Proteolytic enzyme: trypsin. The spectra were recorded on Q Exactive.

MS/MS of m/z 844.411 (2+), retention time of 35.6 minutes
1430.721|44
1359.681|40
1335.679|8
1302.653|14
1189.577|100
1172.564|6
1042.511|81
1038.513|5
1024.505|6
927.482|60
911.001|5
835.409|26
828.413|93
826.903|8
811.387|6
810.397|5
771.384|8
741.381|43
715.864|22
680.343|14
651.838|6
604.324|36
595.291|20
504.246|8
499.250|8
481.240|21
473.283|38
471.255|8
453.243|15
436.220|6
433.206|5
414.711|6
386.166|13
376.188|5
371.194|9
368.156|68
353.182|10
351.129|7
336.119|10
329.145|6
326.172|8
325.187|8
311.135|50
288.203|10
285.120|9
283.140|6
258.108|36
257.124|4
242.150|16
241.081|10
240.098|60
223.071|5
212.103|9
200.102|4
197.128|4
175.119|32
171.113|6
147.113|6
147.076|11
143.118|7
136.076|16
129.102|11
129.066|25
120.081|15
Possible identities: unidentified